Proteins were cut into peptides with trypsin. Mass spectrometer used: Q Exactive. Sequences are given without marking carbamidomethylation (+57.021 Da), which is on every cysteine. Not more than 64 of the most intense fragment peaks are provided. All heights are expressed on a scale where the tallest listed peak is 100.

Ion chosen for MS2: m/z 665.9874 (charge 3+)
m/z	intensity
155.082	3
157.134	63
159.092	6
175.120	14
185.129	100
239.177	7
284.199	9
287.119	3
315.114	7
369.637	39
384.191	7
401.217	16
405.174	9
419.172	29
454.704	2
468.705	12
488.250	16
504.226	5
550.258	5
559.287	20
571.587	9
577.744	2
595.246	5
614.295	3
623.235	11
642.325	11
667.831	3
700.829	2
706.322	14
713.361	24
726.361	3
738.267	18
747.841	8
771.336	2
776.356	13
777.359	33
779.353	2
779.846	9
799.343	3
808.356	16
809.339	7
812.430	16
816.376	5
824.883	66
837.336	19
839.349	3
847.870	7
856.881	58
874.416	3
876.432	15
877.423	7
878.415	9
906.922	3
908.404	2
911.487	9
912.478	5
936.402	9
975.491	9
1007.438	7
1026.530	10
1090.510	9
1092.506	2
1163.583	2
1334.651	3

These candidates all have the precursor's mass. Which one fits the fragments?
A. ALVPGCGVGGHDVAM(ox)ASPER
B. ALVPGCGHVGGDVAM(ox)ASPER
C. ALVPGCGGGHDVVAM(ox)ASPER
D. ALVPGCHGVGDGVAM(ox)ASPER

C, peptide ALVPGCGGGHDVVAM(ox)ASPER. Match counts for b and y ions: 12 for A, 12 for B, 14 for C and 12 for D.

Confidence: 0.99
Interpreted peaks: internal-PG at 155.08 | a2 at 157.13 | y1 at 175.12 | b2 at 185.13 | b3 at 284.20 | internal-PGC at 315.11 | y3-17 at 384.19 | y3 at 401.22 | y4 at 488.25 | y5 at 559.29 | y17^3 at 571.59 | y11^2 at 614.30 | y6-64 at 642.33 | y6 at 706.32 | y7-64 at 713.36 | y15-64^2 at 747.84 | y15-17^2 at 771.34 | y16-64^2 at 776.36 | y7 at 777.36 | y15^2 at 779.85 | y16-18^2 at 799.34 | y16^2 at 808.36 | y8-64 at 812.43 | y17-64^2 at 824.88 | y17-18^2 at 847.87 | y17^2 at 856.88 | y8 at 876.43 | y9 at 975.49 | y10-64 at 1026.53 | y11-64 at 1163.58 | y14-64 at 1334.65